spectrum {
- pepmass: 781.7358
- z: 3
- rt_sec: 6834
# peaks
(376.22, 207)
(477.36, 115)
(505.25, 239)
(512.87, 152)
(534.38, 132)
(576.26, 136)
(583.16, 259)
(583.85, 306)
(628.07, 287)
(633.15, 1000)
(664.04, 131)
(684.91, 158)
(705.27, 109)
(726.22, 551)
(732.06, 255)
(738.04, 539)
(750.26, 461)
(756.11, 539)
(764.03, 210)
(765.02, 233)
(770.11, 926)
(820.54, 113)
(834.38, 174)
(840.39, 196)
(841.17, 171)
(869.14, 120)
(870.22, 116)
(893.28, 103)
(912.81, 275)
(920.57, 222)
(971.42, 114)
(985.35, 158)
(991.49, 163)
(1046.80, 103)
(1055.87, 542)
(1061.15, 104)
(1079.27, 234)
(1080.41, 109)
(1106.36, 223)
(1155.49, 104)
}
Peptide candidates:
- [TMT6plex]-LNDHFPLVVWQTGSGTQTN (99%)
Modified residues: a TMT 6/10/11-plex tag on the N-terminus
Chemical formula: C102[13C]4H160N27[15N]O32
Monoisotopic mass: 2342.1858 Da
Mass error: -0.1 ppm
Matched intensity: 33%
Fragment matches:
b6++: 477.36
b9++: 633.15
y7: 664.04
b10++: 726.22
b12++: 840.39
b13++: 869.14
y9: 893.28
b14++: 912.81
b16++: 991.49
b17++: 1055.87
b18++: 1106.36

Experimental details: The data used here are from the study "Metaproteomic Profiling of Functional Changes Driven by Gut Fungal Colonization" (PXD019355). Sample source (organism): Mus musculus. Recorded for this sample: material: jejunal tissue. Protein digestion was performed with trypsin. The measurements used Orbitrap Fusion Lumos as the mass spectrometer and CID for fragmentation. Fragment masses are of low resolution, good to about 0.5 m/z.